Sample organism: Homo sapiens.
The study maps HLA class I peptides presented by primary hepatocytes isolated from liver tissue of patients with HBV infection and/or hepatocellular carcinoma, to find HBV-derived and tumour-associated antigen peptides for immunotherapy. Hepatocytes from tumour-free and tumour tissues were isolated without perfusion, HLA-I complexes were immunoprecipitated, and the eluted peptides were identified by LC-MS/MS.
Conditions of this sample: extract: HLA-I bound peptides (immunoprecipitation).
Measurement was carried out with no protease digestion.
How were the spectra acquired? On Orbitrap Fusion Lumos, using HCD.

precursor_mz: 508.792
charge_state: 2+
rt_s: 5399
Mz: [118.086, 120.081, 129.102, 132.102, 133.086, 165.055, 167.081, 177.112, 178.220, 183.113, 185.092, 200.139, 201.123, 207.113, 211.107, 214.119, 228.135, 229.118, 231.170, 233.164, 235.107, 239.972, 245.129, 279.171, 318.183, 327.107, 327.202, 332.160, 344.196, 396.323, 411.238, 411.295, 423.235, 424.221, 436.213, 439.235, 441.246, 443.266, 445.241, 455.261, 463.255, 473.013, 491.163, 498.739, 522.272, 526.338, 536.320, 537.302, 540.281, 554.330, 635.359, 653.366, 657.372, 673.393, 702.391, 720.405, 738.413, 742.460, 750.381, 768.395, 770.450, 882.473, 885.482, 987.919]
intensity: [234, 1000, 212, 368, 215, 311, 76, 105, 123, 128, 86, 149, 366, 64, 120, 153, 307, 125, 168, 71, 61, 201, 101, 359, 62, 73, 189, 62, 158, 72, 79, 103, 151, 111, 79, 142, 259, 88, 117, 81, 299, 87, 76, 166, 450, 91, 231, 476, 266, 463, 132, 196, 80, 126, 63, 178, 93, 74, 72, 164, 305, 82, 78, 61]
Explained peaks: y1 +I at 132.102, y2 +F at 279.171, y4 +PS at 463.255, b2 +QV at 228.135, b3 +V at 327.202, b4 +N at 441.246, b5 +I at 554.330, b7 +PS at 738.413, b8 +F at 885.482, y4-18 at 445.241, b2-17 at 211.107, b4-18 at 423.235, b4-17 at 424.221, b5-18 at 536.320, b5-17 at 537.302, b7-18 at 720.405, a2 at 200.139, a5 at 526.338, int PS-18 at 167.081, int PS at 185.092, int SF-28 at 207.113, int VN at 214.119, int SF at 235.107, int PSF at 332.160, F immonium at 120.081
Interpretation: QVVNIPSFI
Confidence: 99%
Next best: n/a
Monoisotopic mass: 1015.5702 Da | Intensity explained: 49% | Cleavages seen: 6 of 8 | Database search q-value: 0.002 | From protein: Small ribosomal subunit protein uS4 (RPS9, P46781) | Protein positions: 140-148 | Observed mass: 1015.569 Da | Residues whose order the peaks leave open: Q1-V2, P6-S7